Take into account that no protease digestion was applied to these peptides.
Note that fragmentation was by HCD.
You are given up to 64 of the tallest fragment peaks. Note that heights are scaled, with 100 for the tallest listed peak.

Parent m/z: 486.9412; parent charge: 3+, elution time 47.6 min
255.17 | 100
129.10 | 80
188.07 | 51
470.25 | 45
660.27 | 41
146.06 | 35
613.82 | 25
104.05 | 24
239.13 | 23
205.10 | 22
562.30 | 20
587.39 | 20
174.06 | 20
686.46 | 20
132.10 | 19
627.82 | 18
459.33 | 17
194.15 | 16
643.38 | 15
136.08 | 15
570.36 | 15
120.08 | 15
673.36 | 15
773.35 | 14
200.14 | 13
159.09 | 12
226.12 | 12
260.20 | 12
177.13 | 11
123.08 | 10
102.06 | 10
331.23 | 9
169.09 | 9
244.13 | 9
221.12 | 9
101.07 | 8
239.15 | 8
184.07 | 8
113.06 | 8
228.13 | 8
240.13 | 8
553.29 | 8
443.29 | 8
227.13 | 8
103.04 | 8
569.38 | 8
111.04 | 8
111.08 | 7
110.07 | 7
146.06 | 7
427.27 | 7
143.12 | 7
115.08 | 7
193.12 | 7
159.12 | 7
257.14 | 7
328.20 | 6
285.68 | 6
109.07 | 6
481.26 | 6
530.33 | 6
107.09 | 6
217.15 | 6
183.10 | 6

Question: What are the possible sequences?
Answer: [Acetyl]-MDKNELVQKAKL, probability 99%

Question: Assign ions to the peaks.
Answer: b_5 660.27 | a_1 146.06 | imm(M) 104.05 | y_5 587.39 | b_1 174.06 | y_6 686.46 | y_1 132.10 | y_4 459.33 | y_11++ 643.38 | y_5-NH3 570.36 | b_6 773.35 | y_2 260.20 | imm(E) 102.06 | y_3 331.23 | imm(Q) 101.07 | internal VQKA 427.27 | internal QKA 328.20 | y_5-NH3++ 285.68 | prec-NH3+++ 481.26

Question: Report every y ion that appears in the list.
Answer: y1, y2, y3, y4, y5, y6 and y11.

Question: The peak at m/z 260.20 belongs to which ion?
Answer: Identity of m/z 260.20: y_2 - the last 2 residues (KL), charge 1+.

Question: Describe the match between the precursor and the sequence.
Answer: Referenced to the computed m/z of 486.9377, the error is +7.2 ppm.